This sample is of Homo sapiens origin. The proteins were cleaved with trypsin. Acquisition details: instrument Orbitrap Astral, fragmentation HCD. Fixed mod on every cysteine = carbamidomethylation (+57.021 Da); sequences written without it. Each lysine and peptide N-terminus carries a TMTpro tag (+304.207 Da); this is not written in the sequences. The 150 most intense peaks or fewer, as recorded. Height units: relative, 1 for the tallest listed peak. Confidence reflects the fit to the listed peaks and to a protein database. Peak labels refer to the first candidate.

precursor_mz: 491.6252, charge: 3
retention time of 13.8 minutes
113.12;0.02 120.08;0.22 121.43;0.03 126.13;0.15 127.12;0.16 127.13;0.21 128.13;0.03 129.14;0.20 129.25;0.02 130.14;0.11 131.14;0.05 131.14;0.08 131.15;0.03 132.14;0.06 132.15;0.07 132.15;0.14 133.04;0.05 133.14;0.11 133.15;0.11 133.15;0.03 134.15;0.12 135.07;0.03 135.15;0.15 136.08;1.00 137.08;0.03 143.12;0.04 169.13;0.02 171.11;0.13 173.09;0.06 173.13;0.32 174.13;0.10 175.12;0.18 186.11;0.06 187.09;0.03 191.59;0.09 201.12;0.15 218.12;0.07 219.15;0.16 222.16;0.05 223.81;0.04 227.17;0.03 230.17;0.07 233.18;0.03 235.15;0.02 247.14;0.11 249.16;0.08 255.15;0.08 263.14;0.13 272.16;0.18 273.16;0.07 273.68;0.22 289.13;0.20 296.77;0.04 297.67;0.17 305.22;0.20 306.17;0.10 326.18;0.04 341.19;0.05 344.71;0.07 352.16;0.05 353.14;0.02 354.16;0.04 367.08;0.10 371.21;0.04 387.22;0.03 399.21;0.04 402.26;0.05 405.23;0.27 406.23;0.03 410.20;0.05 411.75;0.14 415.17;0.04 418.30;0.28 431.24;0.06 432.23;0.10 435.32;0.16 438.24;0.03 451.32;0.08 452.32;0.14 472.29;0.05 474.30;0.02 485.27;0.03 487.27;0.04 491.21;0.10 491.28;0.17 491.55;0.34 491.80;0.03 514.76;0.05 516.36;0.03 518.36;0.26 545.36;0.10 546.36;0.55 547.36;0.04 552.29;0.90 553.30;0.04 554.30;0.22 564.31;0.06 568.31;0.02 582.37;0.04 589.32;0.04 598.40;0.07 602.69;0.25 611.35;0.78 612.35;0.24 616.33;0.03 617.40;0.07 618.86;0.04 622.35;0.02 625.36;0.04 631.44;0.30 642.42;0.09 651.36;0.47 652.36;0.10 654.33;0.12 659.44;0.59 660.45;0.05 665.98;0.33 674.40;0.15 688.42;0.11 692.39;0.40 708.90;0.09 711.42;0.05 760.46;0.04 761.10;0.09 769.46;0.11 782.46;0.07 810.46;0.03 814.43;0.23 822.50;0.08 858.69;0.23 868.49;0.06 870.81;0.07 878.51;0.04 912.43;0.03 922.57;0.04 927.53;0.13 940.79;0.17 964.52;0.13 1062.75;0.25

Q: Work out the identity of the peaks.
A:
175.12,y1+ +R
405.23,y3+ +VM
552.29,y4+ +F
651.36,y5+ +V
326.18,y5++
814.43,y6+ +Y
927.53,y7+ +L
418.30,b1+ +L
546.36,b2+ +Q
659.44,b3+ +L
822.50,b4+ +Y
289.13,y2-NH3+
387.22,y3-H2O+
399.21,y6-NH3++
642.42,b3-NH3+
518.36,a2+
631.44,a3+
263.14,internal-YV
410.20,internal-YVF
120.08,imm. F
136.08,imm. Y
305.22,intact tag
126.13,reporter
127.12,reporter
127.13,reporter
128.13,reporter
129.14,reporter
130.14,reporter
131.14,reporter
131.14,reporter
131.15,reporter
132.14,reporter
132.15,reporter
132.15,reporter
133.14,reporter
133.15,reporter
133.15,reporter
134.15,reporter
135.15,reporter
137.08,imm. Y isotope
406.23,y3+ isotope
553.30,y4+ isotope
652.36,y5+ isotope
660.45,b3+ isotope

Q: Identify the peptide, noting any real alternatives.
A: LQLYVFVMR, 99%

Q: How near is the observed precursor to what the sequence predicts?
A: The deviation from the calculated m/z of 491.6255 is -0.6 ppm.

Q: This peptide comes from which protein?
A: Calcium-dependent secretion activator 1 (CADPS, Q9ULU8), residues 119 to 127.

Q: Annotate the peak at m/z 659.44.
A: The ion b3+ gives the peak at m/z 659.44; it corresponds to the first 3 residues (LQL), charge 1+.

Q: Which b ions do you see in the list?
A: b1, b2, b3 and b4.